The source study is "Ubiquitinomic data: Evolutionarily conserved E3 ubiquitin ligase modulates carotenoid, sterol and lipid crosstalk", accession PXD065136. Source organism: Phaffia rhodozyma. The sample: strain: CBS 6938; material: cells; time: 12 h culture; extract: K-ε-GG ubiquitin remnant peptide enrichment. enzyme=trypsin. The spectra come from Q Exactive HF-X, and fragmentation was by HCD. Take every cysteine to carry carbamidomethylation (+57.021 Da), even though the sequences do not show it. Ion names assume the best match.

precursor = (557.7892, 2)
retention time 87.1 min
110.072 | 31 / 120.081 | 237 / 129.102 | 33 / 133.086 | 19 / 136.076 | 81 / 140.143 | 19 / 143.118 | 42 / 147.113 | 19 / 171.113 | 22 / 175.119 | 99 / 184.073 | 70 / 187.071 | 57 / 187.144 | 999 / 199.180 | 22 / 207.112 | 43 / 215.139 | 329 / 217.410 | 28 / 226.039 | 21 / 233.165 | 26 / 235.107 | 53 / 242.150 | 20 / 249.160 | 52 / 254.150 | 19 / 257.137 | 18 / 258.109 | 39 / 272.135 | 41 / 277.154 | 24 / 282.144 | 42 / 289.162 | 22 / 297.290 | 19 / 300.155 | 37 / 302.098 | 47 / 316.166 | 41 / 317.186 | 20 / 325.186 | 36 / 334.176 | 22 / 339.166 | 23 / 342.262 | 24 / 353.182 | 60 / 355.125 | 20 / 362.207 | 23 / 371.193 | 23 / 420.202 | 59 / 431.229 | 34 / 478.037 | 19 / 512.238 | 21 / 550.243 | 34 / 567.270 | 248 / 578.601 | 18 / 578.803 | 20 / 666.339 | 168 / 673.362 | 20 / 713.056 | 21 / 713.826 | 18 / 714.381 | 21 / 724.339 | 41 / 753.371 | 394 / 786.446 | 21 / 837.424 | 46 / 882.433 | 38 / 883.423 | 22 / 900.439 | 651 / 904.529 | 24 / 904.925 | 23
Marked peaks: 120.081: immonium F; 175.119: y1; 187.144: a2; 207.112: int FS-CO; 215.139: b2; 235.107: int FS; 272.135: y2-NH3; 289.162: y2; 316.166: int FSV-H2O; 334.176: int FSV; 362.207: b3; 420.202: y3; 431.229: b4-H2O; 550.243: y4-NH3; 567.270: y4; 666.339: y5; 753.371: y6; 882.433: y7-H2O; 900.439: y7
ID: TLFSVFMNR
Match confidence: 99%
Mods: none
Theoretical neutral mass: 1113.5641 Da
Error: -0.2 ppm
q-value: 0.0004
Protein: Transcription factor domain, fungi (A0A0F7SY73)
Taxon: Phaffia rhodozyma
Order taken from the database: T1-L2